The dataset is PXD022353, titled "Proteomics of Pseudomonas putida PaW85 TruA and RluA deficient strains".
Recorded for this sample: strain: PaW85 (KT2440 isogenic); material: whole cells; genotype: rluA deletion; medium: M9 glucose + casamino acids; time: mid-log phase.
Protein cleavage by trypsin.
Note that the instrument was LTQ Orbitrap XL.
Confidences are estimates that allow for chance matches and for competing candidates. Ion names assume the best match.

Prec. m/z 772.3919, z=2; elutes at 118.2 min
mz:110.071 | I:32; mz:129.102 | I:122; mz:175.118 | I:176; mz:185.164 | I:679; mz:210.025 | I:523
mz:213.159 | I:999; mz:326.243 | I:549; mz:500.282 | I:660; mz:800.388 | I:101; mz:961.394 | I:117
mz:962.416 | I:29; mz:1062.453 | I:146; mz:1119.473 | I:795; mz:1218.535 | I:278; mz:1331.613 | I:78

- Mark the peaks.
  y1 (175.12); y4 (500.28); y8 (961.39); y9 (1062.45); y10 (1119.47); y11 (1218.54); y12 (1331.61); b2 (213.16); b3 (326.24); a2 (185.16)

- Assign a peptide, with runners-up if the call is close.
  VILVGTC[+57.0215]GQ[+0.9840]DPEVR (90%)